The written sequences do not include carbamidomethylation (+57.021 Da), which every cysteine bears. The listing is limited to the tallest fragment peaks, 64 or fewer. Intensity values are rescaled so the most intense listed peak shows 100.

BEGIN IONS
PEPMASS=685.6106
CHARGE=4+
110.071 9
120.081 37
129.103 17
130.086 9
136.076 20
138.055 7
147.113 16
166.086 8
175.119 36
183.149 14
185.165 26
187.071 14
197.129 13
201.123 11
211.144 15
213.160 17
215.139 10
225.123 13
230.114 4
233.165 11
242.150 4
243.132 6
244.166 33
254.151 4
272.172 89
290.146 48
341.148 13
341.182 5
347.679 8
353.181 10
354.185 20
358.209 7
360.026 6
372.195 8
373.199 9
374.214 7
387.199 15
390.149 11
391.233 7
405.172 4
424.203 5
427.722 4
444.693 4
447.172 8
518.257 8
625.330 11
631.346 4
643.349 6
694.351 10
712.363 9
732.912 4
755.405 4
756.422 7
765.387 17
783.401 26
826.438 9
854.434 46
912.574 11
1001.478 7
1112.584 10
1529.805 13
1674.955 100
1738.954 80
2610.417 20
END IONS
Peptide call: ERPELSAAM(+15.99)PLM(+15.99)LRPLAEALLDDR, almost certain
Chemical formula: C117H199N33O38S2; Mass error: +1.4 ppm; Backbone bonds with an ion: 10 of 23; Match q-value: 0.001
Fragment annotation:
- 175.12: y1+
- 290.15: y2+
- 405.17: y3+
- 518.26: y4+
- 631.35: y5+
- 1738.95: y15+
- 625.33: b5+
- 712.36: b6+
- 783.40: b7+
- 854.43: b8+
- 427.72: b8++
- 1001.48: b9+
- 1674.96: y15-CH4SO+
- 694.35: b6-H2O+
- 347.68: b6-H2O++
- 765.39: b7-H2O+
- 755.41: a7+
- 826.44: a8+
- 230.11: int(SAA)
- 374.21: int(LM(+15.99)L)

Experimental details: The study covers Spodoptera frugiperda and Trichoplusia ni. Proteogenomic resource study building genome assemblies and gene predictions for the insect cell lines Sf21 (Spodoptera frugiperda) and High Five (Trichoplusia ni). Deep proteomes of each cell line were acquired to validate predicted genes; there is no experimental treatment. Sample details: strain: Sf21; material: cells; extract: tryptic peptides, high pH reversed-phase prefractionated; method: MaxQuant Andromeda peak list, HCD FTMS. Digestion was done with trypsin. Fragment m/z values are singly charged equivalents where a charge could be assigned, and as recorded otherwise.